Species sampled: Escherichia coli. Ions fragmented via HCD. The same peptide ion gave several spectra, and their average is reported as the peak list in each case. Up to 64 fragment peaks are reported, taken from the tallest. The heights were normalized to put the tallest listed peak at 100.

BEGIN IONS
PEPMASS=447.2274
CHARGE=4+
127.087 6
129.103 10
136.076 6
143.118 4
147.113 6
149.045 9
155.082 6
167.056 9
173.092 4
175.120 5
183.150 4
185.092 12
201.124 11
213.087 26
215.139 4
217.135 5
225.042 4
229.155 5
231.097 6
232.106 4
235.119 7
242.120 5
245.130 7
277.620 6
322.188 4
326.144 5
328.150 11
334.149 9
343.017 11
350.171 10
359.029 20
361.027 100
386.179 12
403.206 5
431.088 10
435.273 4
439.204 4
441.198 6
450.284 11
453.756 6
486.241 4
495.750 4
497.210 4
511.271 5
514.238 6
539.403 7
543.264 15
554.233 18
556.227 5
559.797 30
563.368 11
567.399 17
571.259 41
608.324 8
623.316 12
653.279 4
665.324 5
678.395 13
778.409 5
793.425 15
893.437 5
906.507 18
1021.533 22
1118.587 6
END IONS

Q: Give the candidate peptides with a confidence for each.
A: GGRDQGPPDLDDIFRK (0.99)

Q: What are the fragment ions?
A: {"129.103": "y1-H2O", "147.113": "y1", "217.135": "y3-NH3++", "277.620": "b6-NH3++", "326.144": "b7-NH3++", "386.179": "b4", "441.198": "PDLD internal", "450.284": "y3", "453.756": "y7++", "486.241": "a5", "497.210": "b5-NH3", "511.271": "y8++", "514.238": "b5", "543.264": "a6", "554.233": "b6-NH3", "556.227": "PDLDD internal", "559.797": "y9++", "563.368": "y4", "571.259": "b6", "608.324": "y10++", "653.279": "PPDLDD internal", "678.395": "y5", "793.425": "y6", "893.437": "p++", "906.507": "y7", "1021.533": "y8", "1118.587": "y9"}

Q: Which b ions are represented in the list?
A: b4, b5 and b6.

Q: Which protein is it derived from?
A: Modulator of FtsH protease HflK (hflK, P0ABC7), residues 32 to 47.

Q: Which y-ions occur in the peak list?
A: y1, y3, y4, y5, y6, y7, y8, y9 and y10.